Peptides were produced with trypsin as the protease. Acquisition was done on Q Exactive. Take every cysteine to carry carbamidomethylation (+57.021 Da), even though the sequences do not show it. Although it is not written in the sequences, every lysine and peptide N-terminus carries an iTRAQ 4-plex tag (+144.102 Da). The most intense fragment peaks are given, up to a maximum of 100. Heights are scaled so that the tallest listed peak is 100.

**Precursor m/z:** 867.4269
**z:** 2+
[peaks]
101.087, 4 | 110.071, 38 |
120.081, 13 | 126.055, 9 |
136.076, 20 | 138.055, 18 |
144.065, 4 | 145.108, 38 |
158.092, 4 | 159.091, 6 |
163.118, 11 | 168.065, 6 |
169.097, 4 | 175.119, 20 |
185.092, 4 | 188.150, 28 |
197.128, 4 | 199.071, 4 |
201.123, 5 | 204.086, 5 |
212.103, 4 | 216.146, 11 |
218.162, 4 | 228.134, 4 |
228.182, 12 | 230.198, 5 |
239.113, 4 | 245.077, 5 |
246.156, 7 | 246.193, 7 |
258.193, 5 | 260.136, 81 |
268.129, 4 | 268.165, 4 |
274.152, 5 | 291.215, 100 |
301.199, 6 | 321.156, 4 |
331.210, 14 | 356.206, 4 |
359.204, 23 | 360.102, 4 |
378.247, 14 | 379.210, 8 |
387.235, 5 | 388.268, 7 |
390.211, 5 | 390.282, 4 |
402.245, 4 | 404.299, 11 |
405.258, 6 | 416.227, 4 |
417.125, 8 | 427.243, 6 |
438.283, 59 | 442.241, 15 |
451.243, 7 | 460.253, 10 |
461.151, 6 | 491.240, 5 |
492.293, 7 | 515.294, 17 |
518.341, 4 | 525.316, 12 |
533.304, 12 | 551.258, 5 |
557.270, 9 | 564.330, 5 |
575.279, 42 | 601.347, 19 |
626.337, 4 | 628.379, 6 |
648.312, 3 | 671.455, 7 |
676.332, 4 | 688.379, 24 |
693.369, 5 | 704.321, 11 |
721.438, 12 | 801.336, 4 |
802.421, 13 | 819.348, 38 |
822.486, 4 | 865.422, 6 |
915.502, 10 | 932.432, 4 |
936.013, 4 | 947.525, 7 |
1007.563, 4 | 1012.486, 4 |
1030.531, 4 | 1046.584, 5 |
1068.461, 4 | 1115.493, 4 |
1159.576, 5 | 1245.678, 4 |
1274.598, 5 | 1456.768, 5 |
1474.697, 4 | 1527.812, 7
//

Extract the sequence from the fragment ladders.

Precursor: m/z 867.4269; charge: 2+; neutral mass: 1732.839 Da.

From a start of water plus a proton (19.018), the y ions read from the C-terminal end:
y1 291.215: +272.197 = K(+144.10)
y2 438.283: +147.068 = F
y3 601.347: +163.064 = Y
y4 688.379: +87.032 = S
y5 802.421: +114.042 = N
y6 915.502: +113.081 = L/I
y7 1030.531: +115.029 = D
y8 1159.576: +129.045 = E
y9 1274.598: +115.022 = D
How far from the last y ion to MH+? 459.25 = an unresolved gap

b series, read from the N-terminus, starting from a proton (1.007):
b1 260.136: +259.129 = D with the terminal +144.10
b2 359.204: +99.068 = V
b3 460.253: +101.049 = T
b4 575.279: +115.026 = D
b5 704.321: +129.042 = E
b6 819.348: +115.027 = D
b7 932.432: +113.084 = L/I

Matched to DVTDEDLNSYFK, 1732.840 Da calc. The steps do not tell L from I, so the letters chosen there are not shown by the ladders.

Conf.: 0.99
Marked peaks:
120.081: immonium F
136.076: immonium Y
145.108: intact tag
201.123: int VT
228.134: int LN
245.077: int DE
260.136: b1
291.215: y1
331.210: a2
359.204: b2
360.102: int DED
438.283: y2
442.241: b3-H2O
460.253: b3
461.151: int TDED
557.270: b4-H2O
575.279: b4
601.347: y3
688.379: y4
704.321: b5
801.336: b6-H2O
802.421: y5
819.348: b6
915.502: y6
932.432: b7
1030.531: y7
1115.493: b9-H2O
1159.576: y8
1274.598: y9